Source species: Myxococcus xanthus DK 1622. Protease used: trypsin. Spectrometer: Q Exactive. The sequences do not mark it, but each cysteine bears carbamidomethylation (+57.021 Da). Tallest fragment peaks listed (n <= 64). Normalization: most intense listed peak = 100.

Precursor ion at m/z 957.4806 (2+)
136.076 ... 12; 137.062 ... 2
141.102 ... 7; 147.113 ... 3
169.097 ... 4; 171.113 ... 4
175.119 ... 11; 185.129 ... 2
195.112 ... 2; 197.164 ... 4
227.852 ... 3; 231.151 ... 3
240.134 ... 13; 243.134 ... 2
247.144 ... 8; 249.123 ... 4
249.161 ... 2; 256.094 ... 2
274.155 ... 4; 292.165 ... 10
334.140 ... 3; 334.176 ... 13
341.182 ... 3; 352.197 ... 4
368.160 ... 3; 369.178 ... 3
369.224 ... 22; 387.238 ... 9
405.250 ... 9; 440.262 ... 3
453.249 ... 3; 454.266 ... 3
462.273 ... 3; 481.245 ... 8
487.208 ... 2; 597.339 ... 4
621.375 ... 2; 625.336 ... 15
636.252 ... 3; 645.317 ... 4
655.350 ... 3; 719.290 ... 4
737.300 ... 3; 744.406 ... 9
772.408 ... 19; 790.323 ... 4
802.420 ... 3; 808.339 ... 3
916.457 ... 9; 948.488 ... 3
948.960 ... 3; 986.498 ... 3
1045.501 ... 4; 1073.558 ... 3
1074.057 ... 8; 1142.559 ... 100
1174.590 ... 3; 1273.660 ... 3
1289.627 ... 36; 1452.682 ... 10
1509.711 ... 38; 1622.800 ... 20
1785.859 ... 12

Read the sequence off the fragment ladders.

With m/z 957.4806 and charge 2+, the precursor has a neutral mass of 1912.947 Da.

With water plus a proton (19.018) as the starting point, the y ladder from the C-terminus reads:
y1 175.119: +156.101 = R
y3 369.224: +194.105 = a mass that would fit P + P
y4 440.262: +71.038 = A
y6 655.350: +215.088 = a mass that would fit N + T, or Q + S
y7 802.420: +147.070 = F
y8 916.457: +114.037 = N
y9 1045.501: +129.044 = E
y10 1142.559: +97.058 = P
y11 1289.627: +147.068 = F
y12 1452.682: +163.055 = Y
y13 1509.711: +57.029 = G
y14 1622.800: +113.089 = L/I
y15 1785.859: +163.059 = Y
From the final y ion to the whole peptide (MH+): 128.09 = K

Stepping through the b ions from the N-terminus, beginning from a proton (1.007):
b2 292.165: +291.158 = a mass that would fit K + Y
b3 405.250: +113.085 = L/I
b4 462.273: +57.023 = G
b5 625.336: +163.063 = Y
b6 772.408: +147.072 = F

What the steps support is KYLGYFPENF[215.088]A[194.105]R; they leave the rest open. Each L may be isoleucine.

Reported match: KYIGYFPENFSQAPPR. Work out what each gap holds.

Gap 215.088 -> SQ (215.091)
Gap 194.105 -> PP (194.106)
Total: 1912.947 Da calculated, 1912.947 Da from the precursor.

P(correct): 0.99
Peak assignments: 136.076 imm. Y | 141.102 internal AP-CO | 169.097 internal AP | 171.113 internal IG | 175.119 y1 | 195.112 internal PP | 274.155 b2-H2O | 292.165 b2 | 334.176 internal YIG | 352.197 y3-NH3 | 368.160 internal GYF | 369.224 y3 | 387.238 b3-H2O | 405.250 b3 | 440.262 y4 | 462.273 b4 | 481.245 internal IGYF | 597.339 a5 | 625.336 b5 | 645.317 y11^2+ | 655.350 y6 | 744.406 a6 | 772.408 b6 | 802.420 y7 | 916.457 y8 | 948.960 prec-NH3^2+ | 1045.501 y9 | 1142.559 y10 | 1289.627 y11 | 1452.682 y12 | 1509.711 y13 | 1622.800 y14 | 1785.859 y15